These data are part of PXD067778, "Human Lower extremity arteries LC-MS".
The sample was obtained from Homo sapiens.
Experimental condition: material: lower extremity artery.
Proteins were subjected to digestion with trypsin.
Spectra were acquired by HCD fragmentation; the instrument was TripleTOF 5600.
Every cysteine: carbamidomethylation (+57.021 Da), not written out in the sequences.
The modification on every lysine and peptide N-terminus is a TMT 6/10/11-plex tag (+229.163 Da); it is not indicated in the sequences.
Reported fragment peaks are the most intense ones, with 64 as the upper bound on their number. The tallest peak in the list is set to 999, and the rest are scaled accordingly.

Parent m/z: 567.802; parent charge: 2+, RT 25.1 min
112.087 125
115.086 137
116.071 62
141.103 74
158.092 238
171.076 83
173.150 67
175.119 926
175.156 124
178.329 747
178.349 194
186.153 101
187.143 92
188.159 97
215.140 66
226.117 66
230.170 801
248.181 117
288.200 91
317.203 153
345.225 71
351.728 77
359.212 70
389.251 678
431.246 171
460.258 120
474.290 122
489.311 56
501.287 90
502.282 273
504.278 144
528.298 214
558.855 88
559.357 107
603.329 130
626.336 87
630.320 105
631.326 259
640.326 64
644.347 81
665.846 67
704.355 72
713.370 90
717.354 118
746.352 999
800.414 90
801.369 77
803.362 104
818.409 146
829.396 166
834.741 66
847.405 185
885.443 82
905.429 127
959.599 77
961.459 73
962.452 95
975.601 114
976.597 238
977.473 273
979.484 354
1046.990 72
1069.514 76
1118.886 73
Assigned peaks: y1 175.119; y2 288.200; y3 389.251; y4 504.278; y6 704.355; b1 317.203; b2 431.246; b3 502.282; b4 631.326; b5 746.352; b6 847.405; y1-NH3 158.092; y7-NH3 801.369; b6-H2O 829.396; a3 474.290; a4 603.329; internal-TL-CO 187.143; internal-TL 215.140; immonium R-NH3 112.087; cleaved tag 230.170
Top hit: SNAEDTLR (prob. 0.99)
Modified residues: only the fixed ones
Chemical formula: C43[13C]4H80N13[15N]O18
Monoisotopic mass: 1133.5880 Da
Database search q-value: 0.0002
From protein: Plectin (PLEC, Q15149)
Protein positions: 2090-2097
Measured neutral mass: 1133.589 Da